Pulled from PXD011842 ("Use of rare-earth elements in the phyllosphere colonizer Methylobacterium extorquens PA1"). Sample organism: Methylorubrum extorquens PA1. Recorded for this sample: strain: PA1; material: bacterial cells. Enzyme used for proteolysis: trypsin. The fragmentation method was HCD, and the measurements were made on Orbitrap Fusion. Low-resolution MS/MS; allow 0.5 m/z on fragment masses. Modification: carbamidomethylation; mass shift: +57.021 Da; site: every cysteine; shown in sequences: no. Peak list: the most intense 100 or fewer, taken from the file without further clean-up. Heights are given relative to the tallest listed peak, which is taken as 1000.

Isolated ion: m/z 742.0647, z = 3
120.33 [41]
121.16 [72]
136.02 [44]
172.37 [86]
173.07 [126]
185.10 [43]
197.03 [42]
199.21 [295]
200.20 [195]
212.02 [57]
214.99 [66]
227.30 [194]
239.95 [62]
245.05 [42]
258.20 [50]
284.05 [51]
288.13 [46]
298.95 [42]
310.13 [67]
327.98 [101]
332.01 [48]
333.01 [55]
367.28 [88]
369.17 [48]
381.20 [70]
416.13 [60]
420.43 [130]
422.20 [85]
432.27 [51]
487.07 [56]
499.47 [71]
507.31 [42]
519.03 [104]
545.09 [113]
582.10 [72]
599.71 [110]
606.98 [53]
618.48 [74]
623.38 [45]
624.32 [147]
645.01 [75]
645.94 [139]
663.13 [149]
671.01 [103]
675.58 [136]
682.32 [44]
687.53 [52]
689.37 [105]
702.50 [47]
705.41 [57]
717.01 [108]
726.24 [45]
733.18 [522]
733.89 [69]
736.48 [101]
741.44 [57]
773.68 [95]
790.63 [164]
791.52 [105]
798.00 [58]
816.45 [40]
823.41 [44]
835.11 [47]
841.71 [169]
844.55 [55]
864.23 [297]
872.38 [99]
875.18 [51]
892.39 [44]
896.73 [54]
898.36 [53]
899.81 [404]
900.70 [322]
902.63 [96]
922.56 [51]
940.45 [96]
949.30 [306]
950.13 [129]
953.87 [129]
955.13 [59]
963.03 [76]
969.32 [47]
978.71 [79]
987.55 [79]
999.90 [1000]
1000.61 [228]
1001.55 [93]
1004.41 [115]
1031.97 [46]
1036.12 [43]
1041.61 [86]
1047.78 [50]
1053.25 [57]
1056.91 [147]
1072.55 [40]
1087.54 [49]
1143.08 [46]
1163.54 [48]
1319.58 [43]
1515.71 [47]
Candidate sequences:
1. ILTVAFDGGGRFELPAEYLR: very high, 99%
Intensity explained: 36%
Backbone bonds with an ion: 9 of 19
Fragment matches:
mz,ion
288.13,y2
733.18,y13²⁺
790.63,y14²⁺
864.23,y15²⁺
899.81,y16²⁺
949.30,y17²⁺
999.90,y18²⁺
227.30,b2
327.98,b3
1087.54,b11
682.32,b13²⁺
844.55,y7-NH3
310.13,b3-H2O
199.21,a2
940.45,y17-NH3²⁺ or y17-H2O²⁺
736.48,parent-H2O³⁺
136.02,imm. Y